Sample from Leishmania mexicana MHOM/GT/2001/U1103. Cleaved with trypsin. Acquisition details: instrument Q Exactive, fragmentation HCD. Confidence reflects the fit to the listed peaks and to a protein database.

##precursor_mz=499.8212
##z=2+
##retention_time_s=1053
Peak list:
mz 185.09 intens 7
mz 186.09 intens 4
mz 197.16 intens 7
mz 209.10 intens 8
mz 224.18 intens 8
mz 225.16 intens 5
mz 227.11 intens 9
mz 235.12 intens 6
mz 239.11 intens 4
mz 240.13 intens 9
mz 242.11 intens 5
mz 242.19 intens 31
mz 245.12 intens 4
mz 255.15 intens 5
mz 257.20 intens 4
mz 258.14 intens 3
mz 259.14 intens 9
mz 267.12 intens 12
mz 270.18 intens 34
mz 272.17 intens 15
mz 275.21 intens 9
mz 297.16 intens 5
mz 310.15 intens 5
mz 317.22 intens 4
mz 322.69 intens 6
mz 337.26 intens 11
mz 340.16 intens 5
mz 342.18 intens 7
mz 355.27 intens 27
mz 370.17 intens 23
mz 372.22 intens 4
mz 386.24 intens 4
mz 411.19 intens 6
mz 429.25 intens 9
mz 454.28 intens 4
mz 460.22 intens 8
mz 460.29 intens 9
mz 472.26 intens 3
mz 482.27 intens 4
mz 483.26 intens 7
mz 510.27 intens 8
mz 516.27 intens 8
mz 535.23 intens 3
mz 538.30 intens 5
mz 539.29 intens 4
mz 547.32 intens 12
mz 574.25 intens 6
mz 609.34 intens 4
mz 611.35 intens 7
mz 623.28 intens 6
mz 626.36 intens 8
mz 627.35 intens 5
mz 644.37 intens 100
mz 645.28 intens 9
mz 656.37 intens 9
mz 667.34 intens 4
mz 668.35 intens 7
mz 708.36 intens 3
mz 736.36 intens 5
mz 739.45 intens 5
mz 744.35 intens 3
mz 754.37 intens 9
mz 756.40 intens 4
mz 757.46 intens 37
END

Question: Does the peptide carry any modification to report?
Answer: No modification to report.

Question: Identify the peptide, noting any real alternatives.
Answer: LKLPSGQKK, probability 99%

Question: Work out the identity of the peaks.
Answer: 275.21 (y2); 460.29 (y4); 547.32 (y5); 644.37 (y6); 322.69 (y6++); 757.46 (y7); 242.19 (b2); 355.27 (b3); 270.18 (b5++); 257.20 (y2-H2O); 386.24 (y3-NH3); 626.36 (y6-H2O); 627.35 (y6-NH3); 739.45 (y7-H2O); 224.18 (b2-H2O); 225.16 (b2-NH3); 337.26 (b3-H2O); 185.09 (int PS); 186.09 (int GQ); 242.11 (int PSG); 370.17 (int PSGQ)

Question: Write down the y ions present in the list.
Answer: y2, y4, y5, y6 and y7.

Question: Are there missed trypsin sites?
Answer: Cleavage did not occur after K2 and K8; the total is 2.